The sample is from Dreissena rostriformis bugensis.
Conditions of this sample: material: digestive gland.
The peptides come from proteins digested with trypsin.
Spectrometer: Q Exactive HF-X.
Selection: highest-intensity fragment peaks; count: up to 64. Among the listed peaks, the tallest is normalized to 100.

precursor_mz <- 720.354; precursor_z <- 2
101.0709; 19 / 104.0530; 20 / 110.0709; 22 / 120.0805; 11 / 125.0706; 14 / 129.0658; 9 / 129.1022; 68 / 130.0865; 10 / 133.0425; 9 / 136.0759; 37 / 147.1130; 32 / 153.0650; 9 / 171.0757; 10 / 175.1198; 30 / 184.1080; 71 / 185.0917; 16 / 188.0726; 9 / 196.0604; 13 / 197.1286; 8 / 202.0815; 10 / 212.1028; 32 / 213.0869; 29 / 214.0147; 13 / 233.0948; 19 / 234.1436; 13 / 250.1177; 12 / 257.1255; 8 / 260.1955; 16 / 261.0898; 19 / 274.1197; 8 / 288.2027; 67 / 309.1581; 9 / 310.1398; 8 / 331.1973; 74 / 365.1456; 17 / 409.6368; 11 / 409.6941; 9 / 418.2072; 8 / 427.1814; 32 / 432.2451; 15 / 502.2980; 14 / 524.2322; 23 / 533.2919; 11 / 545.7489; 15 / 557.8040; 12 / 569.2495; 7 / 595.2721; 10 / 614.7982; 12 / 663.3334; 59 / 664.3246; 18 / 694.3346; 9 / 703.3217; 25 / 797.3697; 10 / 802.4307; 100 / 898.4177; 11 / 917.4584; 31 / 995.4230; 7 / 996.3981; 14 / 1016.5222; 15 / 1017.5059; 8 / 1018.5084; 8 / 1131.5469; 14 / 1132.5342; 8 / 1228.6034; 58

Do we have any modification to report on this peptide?
No, none to report.

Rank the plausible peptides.
NPPDVDPATTTPSK (confidence 99%)

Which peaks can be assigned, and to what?
147.1130 -> y_1 | 234.1436 -> y_2 | 331.1973 -> y_3 | 432.2451 -> y_4 | 533.2919 -> y_5 | 802.4307 -> y_8 | 917.4584 -> y_9 | 1016.5222 -> y_10 | 1131.5469 -> y_11 | 1228.6034 -> y_12 | 614.7982 -> y_12^2 | 663.3334 -> y_13^2 | 212.1028 -> b_2 | 309.1581 -> b_3 | 129.1022 -> y_1-H2O | 130.0865 -> y_1-NH3 | 184.1080 -> a_2 | 185.0917 -> int PS | 213.0869 -> int PD | 310.1398 -> int PPD | 427.1814 -> int PDVD | 524.2322 -> int PPDVD | 595.2721 -> int PDVDPA

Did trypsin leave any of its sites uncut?
Zero.

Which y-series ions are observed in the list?
y1, y2, y3, y4, y5, y8, y9, y10, y11, y12 and y13.